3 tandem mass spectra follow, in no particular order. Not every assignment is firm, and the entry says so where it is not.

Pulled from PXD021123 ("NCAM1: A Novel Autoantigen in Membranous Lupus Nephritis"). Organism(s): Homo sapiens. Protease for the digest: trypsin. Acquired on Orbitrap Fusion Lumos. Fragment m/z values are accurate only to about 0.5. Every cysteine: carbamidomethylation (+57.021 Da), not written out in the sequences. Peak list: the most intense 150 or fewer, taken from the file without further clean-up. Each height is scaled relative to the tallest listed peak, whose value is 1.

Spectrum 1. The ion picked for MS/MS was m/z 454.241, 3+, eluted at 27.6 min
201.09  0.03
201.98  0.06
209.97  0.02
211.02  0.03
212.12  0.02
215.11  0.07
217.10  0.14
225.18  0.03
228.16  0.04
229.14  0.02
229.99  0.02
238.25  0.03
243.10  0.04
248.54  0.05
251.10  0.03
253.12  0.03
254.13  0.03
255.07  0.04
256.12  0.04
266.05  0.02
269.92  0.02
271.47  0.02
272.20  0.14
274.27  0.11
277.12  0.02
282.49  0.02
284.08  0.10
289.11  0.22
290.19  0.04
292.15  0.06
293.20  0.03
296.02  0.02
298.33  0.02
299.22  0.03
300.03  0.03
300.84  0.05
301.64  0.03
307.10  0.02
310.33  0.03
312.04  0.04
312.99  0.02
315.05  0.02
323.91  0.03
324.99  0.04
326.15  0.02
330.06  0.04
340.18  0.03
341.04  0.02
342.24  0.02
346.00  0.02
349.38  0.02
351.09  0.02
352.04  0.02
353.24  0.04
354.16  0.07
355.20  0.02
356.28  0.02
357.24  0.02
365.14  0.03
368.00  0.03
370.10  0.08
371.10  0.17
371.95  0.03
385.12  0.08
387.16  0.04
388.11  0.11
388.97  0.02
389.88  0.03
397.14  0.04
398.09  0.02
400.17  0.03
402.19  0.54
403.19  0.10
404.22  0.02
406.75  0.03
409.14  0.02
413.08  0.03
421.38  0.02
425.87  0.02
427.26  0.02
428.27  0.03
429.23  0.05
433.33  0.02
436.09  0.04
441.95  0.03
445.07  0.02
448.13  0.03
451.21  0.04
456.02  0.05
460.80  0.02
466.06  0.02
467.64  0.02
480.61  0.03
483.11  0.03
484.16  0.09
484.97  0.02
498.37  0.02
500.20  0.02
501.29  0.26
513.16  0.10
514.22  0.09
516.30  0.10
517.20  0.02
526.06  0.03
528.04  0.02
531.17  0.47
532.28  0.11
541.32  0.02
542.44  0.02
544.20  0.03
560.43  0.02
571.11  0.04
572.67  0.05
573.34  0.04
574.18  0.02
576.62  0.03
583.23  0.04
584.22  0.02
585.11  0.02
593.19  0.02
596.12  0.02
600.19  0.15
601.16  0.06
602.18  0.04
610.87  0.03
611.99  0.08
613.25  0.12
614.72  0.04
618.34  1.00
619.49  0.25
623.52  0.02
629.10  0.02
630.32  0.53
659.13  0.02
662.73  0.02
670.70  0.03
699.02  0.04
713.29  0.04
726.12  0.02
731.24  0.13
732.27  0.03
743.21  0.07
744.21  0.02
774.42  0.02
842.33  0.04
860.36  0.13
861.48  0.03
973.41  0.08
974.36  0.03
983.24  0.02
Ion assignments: y5 618.34; b4 402.19; b6 630.32; b5 501.29; y5 M+1 619.49; y7 860.36; b6-NH3 613.25; y2 274.27; b4 M+1 403.19; b5-NH3 484.16; y7 M+1 861.48; b5-NH3 M+1 484.97
Proposed sequence: SQEGVELEKSVR
Assignment confidence: 95%
Next best: n/a
Formula: C56H97N17O22
Monoisotopic mass: 1359.6994 Da
Bond coverage: 5 of 11
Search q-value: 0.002

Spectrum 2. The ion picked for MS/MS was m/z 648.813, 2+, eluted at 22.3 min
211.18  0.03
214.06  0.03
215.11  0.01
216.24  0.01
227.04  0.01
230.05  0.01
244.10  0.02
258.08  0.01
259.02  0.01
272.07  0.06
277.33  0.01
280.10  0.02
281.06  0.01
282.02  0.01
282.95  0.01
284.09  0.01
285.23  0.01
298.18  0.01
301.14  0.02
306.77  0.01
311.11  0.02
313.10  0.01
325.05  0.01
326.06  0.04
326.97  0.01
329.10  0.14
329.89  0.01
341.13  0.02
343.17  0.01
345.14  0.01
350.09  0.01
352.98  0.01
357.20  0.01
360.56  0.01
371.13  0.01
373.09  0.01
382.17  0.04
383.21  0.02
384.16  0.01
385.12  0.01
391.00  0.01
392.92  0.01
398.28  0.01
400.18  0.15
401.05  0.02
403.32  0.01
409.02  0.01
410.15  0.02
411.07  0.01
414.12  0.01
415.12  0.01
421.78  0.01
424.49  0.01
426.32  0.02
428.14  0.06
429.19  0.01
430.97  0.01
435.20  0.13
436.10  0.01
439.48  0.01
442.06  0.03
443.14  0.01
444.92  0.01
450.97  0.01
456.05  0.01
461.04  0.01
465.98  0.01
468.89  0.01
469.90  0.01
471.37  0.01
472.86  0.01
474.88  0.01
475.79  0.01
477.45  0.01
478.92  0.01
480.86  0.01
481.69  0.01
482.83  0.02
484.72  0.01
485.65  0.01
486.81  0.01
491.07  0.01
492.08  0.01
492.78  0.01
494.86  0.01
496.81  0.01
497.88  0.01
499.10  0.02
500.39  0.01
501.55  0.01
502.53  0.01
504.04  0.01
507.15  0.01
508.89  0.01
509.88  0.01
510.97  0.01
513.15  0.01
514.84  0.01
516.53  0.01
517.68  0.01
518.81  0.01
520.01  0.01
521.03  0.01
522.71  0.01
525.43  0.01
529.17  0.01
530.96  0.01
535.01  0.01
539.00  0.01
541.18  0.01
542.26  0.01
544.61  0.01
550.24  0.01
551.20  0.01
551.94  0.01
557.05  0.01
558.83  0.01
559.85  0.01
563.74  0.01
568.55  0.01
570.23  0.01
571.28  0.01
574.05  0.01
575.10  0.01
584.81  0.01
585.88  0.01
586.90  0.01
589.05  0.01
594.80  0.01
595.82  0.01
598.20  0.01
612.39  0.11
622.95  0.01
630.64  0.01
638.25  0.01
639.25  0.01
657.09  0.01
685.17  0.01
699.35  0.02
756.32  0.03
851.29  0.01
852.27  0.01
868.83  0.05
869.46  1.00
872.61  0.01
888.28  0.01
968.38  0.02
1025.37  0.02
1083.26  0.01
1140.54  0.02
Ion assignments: a9 869.46; y4 400.18; y3 329.10; y2 272.07; y4-H2O 382.17; b11 1025.37; y4 M+1 401.05
Proposed sequence: EEAAPEQAAAGPR
Assignment confidence: 90%
Next best: n/a
Formula: C53H85N17O21
Monoisotopic mass: 1295.6106 Da
Bond coverage: 3 of 12
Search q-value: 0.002

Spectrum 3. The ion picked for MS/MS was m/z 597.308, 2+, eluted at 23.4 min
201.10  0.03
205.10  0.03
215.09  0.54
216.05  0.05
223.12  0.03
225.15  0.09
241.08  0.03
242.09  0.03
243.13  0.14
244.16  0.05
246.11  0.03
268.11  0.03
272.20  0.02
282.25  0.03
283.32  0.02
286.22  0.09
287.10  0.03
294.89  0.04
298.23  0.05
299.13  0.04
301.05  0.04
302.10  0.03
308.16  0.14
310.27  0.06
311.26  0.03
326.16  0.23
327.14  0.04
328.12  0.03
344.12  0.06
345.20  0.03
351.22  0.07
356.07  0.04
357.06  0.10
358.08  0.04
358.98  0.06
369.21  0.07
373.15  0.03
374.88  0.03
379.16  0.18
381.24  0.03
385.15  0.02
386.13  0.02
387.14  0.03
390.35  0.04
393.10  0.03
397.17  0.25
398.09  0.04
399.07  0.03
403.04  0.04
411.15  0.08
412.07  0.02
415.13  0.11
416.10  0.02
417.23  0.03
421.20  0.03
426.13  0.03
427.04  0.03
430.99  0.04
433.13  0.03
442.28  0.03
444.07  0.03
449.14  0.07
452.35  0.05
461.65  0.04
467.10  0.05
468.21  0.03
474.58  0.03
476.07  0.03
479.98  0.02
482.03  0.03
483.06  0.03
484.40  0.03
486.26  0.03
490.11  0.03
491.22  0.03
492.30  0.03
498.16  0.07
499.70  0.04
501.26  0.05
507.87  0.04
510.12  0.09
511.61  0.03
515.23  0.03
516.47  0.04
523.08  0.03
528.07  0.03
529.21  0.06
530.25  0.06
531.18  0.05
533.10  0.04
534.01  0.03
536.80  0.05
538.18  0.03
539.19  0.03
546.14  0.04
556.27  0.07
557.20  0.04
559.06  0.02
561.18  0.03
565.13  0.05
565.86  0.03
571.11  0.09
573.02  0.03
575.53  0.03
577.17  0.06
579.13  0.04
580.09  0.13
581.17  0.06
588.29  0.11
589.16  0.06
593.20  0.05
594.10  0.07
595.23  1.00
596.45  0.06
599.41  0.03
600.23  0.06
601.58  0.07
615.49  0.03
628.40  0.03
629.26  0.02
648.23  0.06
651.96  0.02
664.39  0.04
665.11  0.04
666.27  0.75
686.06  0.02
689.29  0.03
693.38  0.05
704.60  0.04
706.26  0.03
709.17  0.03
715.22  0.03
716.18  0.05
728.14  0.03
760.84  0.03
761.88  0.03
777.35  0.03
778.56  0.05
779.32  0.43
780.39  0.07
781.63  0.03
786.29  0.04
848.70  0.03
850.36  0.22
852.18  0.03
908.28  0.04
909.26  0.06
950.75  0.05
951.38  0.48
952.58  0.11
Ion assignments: no assignments
Proposed sequence: no reliable match